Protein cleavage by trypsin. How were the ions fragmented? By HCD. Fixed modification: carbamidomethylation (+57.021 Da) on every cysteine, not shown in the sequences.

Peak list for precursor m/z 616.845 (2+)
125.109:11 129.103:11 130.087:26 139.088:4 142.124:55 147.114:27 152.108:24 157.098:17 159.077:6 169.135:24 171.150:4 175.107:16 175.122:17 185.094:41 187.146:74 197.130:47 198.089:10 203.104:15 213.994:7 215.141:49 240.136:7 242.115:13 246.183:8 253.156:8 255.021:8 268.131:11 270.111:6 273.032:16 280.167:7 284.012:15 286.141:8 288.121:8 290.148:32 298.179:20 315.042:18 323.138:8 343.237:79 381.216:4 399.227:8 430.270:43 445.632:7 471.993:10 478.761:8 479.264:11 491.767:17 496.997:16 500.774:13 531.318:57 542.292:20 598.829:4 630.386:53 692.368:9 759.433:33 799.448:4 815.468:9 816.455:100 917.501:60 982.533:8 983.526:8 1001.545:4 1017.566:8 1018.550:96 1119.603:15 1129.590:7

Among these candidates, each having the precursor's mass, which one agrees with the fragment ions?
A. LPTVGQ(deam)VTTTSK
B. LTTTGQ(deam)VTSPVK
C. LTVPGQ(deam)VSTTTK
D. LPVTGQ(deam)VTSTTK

Choice B (LTTTGQ(deam)VTSPVK).

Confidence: almost certain, 99%
Peak labels: y1-H2O (129.103); y1-NH3 (130.087); y1 (147.114); int. SP-CO (157.098); int. TG (159.077); int. TT-CO (175.107); int. SP (185.094); a2 (187.146); b2-H2O (197.130); int. TT (203.104); b2 (215.141); y2 (246.183); int. TGQ(deam)-H2O (270.111); int. GQ(deam)V (286.141); int. TGQ(deam) (288.121); b3-H2O (298.179); y3 (343.237); b4-H2O (399.227); y4 (430.270); y10-H2O^2+ (500.774); y5 (531.318); y6 (630.386); y7 (759.433); y8 (816.455); y9 (917.501); y10 (1018.550); y11 (1119.603)